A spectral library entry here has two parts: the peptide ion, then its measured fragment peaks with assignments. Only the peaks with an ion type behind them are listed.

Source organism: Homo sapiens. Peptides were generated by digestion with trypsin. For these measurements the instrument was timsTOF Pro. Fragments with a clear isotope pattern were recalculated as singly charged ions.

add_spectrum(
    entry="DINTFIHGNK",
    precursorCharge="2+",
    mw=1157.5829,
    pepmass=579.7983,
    peak_list=[(201.121,21,"a2"),(229.117,28,"b2"),(261.153,18,"y2"),(318.174,113,"y3"),(343.161,78,"b3"),(345.154,16,"int. NTF-18"),(358.198,12,"y6(2+)"),(363.165,22,"int. NTF"),(416.210,20,"a4"),(426.197,80,"b4-18"),(438.212,86,"y4-17"),(444.208,82,"b4"),(476.249,30,"int. INTF"),(499.265,24,"int. TFIH"),(551.297,28,"y5-17"),(568.319,302,"y5"),(573.266,101,"b5-18"),(591.275,38,"b5"),(698.364,20,"y6-17"),(715.388,459,"y6"),(799.411,75,"y7-17"),(816.436,482,"y7"),(841.423,24,"b7"),(842.425,24,"b7 13C"),(913.459,466,"y8-17"),(930.480,1000,"y8"),(1026.537,62,"y9-17"),(1043.566,58,"y9"),(1158.590,491,"p")]
)
ID confidence: 0.99

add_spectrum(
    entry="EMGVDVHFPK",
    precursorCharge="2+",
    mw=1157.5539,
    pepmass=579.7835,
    peak_list=[(244.163,69,"y2"),(272.122,31,"int. GVD"),(300.096,21,"b3-18"),(384.203,72,"int. VHF"),(391.234,232,"y3"),(399.177,53,"b4-18"),(449.741,43,"y8(2+)"),(499.232,172,"int. DVHF"),(514.195,179,"b5-18"),(528.291,194,"y4"),(613.265,56,"b6-18"),(742.389,725,"y6"),(750.321,259,"b7-18"),(768.327,37,"b7"),(841.457,113,"y7"),(897.376,90,"b8-18"),(898.477,1000,"y8"),(1029.520,66,"y9")]
)
ID confidence: 0.99